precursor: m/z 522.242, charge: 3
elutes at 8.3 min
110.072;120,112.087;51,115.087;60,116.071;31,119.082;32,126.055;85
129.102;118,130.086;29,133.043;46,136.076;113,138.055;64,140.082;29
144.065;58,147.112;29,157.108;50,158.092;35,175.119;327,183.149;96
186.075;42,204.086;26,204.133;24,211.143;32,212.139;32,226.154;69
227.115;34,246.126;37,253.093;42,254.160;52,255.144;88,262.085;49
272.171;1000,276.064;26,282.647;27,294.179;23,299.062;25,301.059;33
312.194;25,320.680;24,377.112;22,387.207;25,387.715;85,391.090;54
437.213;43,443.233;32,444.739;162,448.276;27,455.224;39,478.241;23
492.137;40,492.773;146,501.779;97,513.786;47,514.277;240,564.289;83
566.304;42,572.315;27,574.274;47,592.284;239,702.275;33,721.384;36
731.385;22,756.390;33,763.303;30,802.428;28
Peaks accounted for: {"y1": 175.119, "y2": 272.171, "y6": 763.303, "b5": 455.224, "b6": 592.284, "y1-H2O": 157.108, "y1-NH3": 158.092, "y2-H2O": 254.160, "y2-NH3": 255.144, "b5-H2O": 437.213, "b6-H2O": 574.274, "b9-H2O²⁺": 443.233, "a6": 564.289, "PL-CO internal": 183.149, "PL internal": 211.143, "PK internal": 226.154, "DH internal": 253.093, "TC(+57.02) internal": 262.085, "C(+57.02)D internal": 276.064, "PLT-H2O internal": 294.179, "PLT internal": 312.194, "TC(+57.02)D internal": 377.112, "C(+57.02)DD internal": 391.090, "PKDH internal": 478.241, "TC(+57.02)DD internal": 492.137, "PLTC(+57.02)DD internal": 702.275, "imm(H)": 110.072, "imm(R-NH3)": 112.087, "imm(C(cam))": 133.043}
Candidate: GGPKDHPLTC(+57.02)DDPR
Confidence: 85%
Close rivals: none
Monoisotopic mass: 1563.7100 Da
Share of listed intensity explained: 59%
Neutral mass: 1563.704 Da
Cleavage: one end was not made by the enzyme

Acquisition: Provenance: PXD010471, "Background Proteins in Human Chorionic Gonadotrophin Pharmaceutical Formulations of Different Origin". Source organism: Homo sapiens. Protein cleavage by trypsin. MS instrument: Q Exactive | fragmentation: HCD.